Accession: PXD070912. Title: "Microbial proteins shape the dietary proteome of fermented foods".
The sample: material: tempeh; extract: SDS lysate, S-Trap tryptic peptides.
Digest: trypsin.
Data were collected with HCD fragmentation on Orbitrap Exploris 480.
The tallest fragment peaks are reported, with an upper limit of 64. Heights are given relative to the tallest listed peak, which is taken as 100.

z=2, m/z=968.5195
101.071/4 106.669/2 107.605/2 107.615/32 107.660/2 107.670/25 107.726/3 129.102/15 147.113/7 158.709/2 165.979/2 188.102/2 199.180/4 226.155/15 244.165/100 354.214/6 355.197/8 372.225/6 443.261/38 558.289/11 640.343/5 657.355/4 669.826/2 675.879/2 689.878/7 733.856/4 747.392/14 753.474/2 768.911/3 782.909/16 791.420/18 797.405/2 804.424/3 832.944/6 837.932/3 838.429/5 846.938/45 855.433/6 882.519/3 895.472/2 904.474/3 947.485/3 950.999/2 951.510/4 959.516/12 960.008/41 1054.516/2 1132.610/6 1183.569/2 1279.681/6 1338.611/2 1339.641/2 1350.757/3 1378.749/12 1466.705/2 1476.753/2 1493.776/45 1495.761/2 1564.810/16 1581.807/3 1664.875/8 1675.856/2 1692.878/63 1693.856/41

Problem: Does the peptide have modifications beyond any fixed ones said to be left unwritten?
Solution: None to report.

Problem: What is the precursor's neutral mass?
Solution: The value is 1935.024 Da, the product of (m/z − 1.00728) and 2.

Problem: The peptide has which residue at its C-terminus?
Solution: Lysine, i.e. K.

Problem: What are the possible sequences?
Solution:
#1 LLKNQRESYFVDAQPK - 0.99

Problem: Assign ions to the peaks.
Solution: 147.113 y1, 244.165 y2, 372.225 y3, 443.261 y4, 558.289 y5, 657.355 y6, 804.424 y7, 1054.516 y9, 1183.569 y10, 855.433 y14++, 753.474 b6, 882.519 b7, 1132.610 b9, 1279.681 b10, 640.343 b10++, 1378.749 b11, 689.878 b11++, 1493.776 b12, 747.392 b12++, 1564.810 b13, 782.909 b13++, 1692.878 b14, 846.938 b14++, 895.472 b15++, 129.102 y1-H2O, 226.155 y2-H2O, 354.214 y3-H2O, 355.197 y3-NH3, 1476.753 b12-NH3, 1675.856 b14-NH3, 837.932 b14-H2O++, 838.429 b14-NH3++, 199.180 a2, 1350.757 a11, 1664.875 a14, 959.516 precursor-H2O++, 960.008 precursor-NH3++, 101.071 immonium Q

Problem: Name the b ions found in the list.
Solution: b6, b7, b9, b10, b11, b12, b13, b14 and b15.

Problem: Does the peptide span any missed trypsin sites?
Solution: 2, located after K3 and R6.

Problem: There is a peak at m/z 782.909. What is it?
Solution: Assignment for m/z 782.909: b13++, i.e. the first 13 residues (LLKNQRESYFVDA), charge 2+.